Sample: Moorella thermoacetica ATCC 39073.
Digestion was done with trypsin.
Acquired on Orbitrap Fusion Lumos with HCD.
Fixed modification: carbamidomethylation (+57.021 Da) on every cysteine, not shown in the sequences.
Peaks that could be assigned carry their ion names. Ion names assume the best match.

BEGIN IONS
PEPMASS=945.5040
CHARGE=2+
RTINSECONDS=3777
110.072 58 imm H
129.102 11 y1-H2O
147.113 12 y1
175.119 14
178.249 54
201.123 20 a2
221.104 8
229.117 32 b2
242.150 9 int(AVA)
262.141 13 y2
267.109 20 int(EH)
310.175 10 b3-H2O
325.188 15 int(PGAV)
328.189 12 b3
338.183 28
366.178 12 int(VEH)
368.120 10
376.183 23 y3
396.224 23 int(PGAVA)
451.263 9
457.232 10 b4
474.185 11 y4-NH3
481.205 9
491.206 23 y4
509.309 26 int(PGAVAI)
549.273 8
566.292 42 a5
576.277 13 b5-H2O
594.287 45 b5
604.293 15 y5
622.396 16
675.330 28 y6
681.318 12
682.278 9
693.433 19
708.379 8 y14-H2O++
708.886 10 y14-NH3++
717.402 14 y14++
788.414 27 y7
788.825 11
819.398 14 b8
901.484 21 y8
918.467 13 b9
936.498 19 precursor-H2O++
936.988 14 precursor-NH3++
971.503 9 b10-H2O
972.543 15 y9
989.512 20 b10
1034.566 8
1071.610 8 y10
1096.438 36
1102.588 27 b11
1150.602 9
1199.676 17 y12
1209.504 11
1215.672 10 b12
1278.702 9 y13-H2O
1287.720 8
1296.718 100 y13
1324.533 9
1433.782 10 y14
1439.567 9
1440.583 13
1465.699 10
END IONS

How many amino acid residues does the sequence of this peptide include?
It has 18 residues.

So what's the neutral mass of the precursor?
1888.993 Da [(m/z − 1.00728) × 2].

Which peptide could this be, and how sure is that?
EVVEHPGAVAIIALDNDK
Posterior probability: 0.99

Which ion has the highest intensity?
It is y13 at m/z 1296.718: the last 13 residues (PGAVAIIALDNDK), charge 1+.

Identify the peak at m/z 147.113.
m/z 147.113 corresponds to y1, i.e. the last residue (K), charge 1+.